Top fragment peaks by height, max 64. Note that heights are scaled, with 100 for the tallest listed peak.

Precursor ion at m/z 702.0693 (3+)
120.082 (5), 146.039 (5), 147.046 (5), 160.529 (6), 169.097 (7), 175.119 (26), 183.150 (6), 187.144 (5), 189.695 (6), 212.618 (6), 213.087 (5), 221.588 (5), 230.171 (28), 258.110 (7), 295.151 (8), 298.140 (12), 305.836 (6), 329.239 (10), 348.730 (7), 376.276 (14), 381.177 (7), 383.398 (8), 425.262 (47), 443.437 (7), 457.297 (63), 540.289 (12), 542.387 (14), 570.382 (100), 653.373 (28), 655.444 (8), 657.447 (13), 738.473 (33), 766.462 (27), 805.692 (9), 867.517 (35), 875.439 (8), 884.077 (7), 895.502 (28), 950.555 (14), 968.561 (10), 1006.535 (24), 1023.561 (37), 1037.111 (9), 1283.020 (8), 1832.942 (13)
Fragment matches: y1 +R 175.119; y3 +LH 425.262; y4 +D 540.289; y5 +L 653.373; y6 +L 766.462; y7 +E 895.502; y8 +Q 1023.561; b1 +[TMT6plex]-V 329.239; b2 +Q 457.297; b3 +L 570.382; b5 +PA 738.473; b6 +E 867.517; b7 +T 968.561; y2-NH3 295.151; y8-NH3 1006.535; b7-H2O 950.555; a3 542.387; PA internal 169.097; QE internal 258.110; PAE internal 298.140; cleaved tag 230.171
Likeliest peptide: [TMT6plex]-VQLPAETLQELLDLHR
Probability: 99%
PTMs: a TMT 6/10/11-plex tag on the N-terminus; Elemental formula: C91[13C]4H159N24[15N]O28; Precursor error: -1.4 ppm; Explained intensity: 76%; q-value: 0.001; Protein match: Guanylate-binding protein 3 (GBP3, Q9H0R5); Location: 341-356; Species: Homo sapiens; Measured neutral mass: 2103.186 Da; Order not fixed by the main ion series: P4-A5, L14-H15

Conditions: Sample from Homo sapiens. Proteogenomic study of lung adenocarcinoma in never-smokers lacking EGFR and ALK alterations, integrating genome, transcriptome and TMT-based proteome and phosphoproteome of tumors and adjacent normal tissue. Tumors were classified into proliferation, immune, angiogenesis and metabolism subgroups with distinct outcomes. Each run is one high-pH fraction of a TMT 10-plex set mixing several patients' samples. Sample conditions: material: lung tissue; clinical group: never-smoker lung adenocarcinoma without EGFR or ALK alteration; extract: tryptic peptides, high-pH reversed-phase fraction, global proteome; fraction: 8. The digesting enzyme was trypsin. Which instrument and fragmentation? Q Exactive and HCD.